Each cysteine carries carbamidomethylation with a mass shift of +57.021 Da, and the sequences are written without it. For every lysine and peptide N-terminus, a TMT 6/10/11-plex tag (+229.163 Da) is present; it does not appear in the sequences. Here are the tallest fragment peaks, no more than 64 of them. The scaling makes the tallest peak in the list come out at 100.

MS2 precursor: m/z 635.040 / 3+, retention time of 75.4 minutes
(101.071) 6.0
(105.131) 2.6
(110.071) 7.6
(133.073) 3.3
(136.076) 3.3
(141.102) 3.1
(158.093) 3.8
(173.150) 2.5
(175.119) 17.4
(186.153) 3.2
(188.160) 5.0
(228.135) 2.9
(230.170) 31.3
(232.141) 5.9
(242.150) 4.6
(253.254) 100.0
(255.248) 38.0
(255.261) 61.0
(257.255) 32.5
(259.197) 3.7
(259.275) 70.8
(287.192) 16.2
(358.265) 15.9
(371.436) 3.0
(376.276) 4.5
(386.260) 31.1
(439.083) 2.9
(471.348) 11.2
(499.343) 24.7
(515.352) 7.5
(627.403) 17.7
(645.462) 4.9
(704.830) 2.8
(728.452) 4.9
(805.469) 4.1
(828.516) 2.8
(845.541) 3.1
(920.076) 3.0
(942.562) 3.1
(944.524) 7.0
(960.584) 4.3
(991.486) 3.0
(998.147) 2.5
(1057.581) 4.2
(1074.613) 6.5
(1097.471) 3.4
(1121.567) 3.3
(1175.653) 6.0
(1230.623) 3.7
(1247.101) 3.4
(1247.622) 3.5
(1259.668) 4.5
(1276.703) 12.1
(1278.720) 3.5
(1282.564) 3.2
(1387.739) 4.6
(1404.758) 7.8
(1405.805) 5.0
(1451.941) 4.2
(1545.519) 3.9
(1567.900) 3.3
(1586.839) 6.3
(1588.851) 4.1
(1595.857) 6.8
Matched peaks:
y1: 175.119
y3: 645.462
y5: 845.541
y7: 1074.613
y8: 1175.653
y9: 1276.703
y10: 1404.758
b1: 287.192
b2: 386.260
b3: 499.343
b4: 627.403
b5: 728.452
b7: 944.524
y1-NH3: 158.093
y2-NH3: 515.352
y5-NH3: 828.516
y6-NH3: 942.562
y7-NH3: 1057.581
y9-NH3: 1259.668
y10-NH3: 1387.739
a1: 259.197
a2: 358.265
a3: 471.348
imm Q: 101.071
tag ion: 230.170
Proposed sequence: GVIQTTDNAEIKR (0.99)
Mods: only the fixed ones
Share of listed intensity explained: 37%
Protein match: Gasdermin pore forming domain-containing protein (MGAL_10B018591, A0A8B6CLD1)
Protein positions: 253-265
Protein's organism: Mytilus galloprovincialis
Order taken from the database: A9-E10, I11-K12

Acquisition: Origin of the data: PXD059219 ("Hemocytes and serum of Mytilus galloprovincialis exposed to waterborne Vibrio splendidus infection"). Species sampled: Mytilus galloprovincialis. Recorded for this sample: run type: fraction series; material: hemocytes; tmt mix: 5 control and 5 Vibrio splendidus infected pools; fraction: high pH fraction 5. The proteins were cleaved with trypsin. Spectra were acquired on LTQ Orbitrap Elite.